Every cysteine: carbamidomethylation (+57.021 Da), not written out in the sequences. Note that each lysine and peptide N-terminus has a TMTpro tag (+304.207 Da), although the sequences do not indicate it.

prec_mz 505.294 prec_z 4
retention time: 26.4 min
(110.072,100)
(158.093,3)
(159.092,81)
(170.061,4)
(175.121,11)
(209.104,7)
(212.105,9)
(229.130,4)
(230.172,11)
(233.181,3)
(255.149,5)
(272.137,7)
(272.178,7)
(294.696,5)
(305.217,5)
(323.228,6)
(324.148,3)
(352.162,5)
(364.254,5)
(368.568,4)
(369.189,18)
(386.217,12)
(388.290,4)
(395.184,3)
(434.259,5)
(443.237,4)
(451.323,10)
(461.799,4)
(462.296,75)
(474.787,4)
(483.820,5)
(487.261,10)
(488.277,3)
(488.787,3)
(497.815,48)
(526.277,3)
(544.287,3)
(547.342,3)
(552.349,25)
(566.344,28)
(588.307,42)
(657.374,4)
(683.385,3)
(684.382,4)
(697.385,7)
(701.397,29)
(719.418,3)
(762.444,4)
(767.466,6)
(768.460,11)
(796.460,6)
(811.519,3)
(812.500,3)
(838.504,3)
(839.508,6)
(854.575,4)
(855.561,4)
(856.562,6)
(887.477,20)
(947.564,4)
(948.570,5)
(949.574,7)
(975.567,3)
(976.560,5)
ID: KADAHWITTPNR
Estimated confidence: 0.99
Chemical formula: C78[13C]14H146N22[15N]4O24
Calculated monoisotopic mass: 2017.1354 Da
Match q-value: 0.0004
Source protein: Gamma-aminobutyric acid receptor subunit gamma-2 (Gabrg2, P22723)
Residues: 156-167
Fragment annotation:
175.12: y1 +R
386.22: y3 +PN
487.26: y4 +T
588.31: y5 +T
701.40: y6 +I
887.48: y7 +W
462.30: b3²⁺ +KAD
497.82: b4²⁺ +A
566.34: b5²⁺ +H
158.09: y1-NH3
272.14: y2-NH3
369.19: y3-NH3
683.39: y6-H2O
209.10: int. AH
212.11: int. PN
324.15: int. HW
395.18: int. AHW
110.07: Imm-H
159.09: Imm-W
305.22: whole tag

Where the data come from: organism=Mus musculus. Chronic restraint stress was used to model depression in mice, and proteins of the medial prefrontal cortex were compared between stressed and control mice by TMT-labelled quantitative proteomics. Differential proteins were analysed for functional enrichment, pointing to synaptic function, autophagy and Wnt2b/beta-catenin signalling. Recorded for this sample: material: medial prefrontal cortex. The digestion used trypsin. For these measurements the instrument was Orbitrap Fusion Lumos.